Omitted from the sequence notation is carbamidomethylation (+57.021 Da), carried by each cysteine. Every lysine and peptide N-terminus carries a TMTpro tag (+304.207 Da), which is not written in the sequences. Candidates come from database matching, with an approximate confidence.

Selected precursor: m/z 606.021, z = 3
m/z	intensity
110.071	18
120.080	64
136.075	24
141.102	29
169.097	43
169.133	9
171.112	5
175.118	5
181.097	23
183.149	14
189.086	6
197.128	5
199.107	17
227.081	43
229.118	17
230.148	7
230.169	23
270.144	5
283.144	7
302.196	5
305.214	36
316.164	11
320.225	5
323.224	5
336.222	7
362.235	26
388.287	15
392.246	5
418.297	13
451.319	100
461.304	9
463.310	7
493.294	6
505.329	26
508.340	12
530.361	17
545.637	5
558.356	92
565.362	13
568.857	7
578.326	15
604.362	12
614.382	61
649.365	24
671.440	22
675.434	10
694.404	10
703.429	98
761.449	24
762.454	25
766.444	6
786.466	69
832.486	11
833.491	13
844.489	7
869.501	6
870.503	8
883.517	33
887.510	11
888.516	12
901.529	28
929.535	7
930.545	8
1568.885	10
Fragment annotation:
y(1) +K 451.32
y(2) +Y 614.38
y(3) +F 761.45
y(4) +A 832.49
y(5) +P 929.54
b(1) +G 362.24
b(3) +PV 558.36
b(4) +L 671.44
b(5) +D 786.47
b(6) +T 887.51
b(6)-H2O 869.50
a(3) 530.36
int PA-CO 141.10
int PA 169.10
int PV-CO 169.13
int TP-CO 171.11
int TP-H2O 181.10
int PV 197.13
int TP 199.11
int LD 229.12
int TPA 270.14
int PAF 316.16
immonium F 120.08
immonium Y 136.08
intact tag 305.21
b(6) M+1 888.52
Proposed peptide: GPVLDTPAFYK
Est. probability: 99%
Modified residues: only the fixed ones
Theoretical neutral mass: 1815.0428 Da
Order taken from the database: P2-V3

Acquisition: Digestion was done with trypsin. Spectrometer: Orbitrap Exploris 480. Fragments with a clear isotope pattern were recalculated as singly charged ions.